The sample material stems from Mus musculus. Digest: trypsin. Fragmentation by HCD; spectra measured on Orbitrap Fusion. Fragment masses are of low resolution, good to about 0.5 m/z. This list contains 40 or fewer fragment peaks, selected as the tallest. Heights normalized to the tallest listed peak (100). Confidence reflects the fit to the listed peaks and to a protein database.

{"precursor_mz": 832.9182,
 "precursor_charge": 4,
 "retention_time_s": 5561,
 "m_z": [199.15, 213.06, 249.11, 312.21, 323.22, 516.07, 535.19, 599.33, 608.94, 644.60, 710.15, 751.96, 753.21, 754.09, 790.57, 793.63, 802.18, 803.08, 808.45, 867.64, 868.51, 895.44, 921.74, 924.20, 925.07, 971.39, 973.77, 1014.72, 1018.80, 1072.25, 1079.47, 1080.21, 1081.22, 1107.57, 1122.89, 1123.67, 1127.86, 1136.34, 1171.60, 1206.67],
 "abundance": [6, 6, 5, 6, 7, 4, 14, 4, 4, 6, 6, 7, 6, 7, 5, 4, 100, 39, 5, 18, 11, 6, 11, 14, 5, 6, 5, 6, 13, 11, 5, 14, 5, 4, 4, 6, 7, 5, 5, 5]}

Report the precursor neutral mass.
3327.644 Da, from (m/z − 1.00728) × 4.

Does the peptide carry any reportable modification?
The answer is no.

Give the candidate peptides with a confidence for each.
LYPPQPQFLSPDVLMPSMAGEPYRPPGTSR
Estimated probability: 99%

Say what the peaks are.
249.11 [a2], 535.19 [y15^3+], 599.33 [b5], 608.94 [y11^2+], 802.18 [y15^2+], 867.64 [y16^2+], 924.20 [y17^2+], 971.39 [b8], 973.77 [y18^2+], 1079.47 [y20^2+], 1171.60 [b10]

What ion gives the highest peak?
The peak at m/z 802.18 belongs to y15^2+, i.e. the last 15 residues (PSMAGEPYRPPGTSR), charge 2+.

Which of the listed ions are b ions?
b5, b8 and b10.

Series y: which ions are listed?
y11, y15, y16, y17, y18 and y20.

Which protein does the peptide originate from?
Ubiquitin carboxyl-terminal hydrolase 54 (Usp54, Q8BL06), residues 1377 to 1406.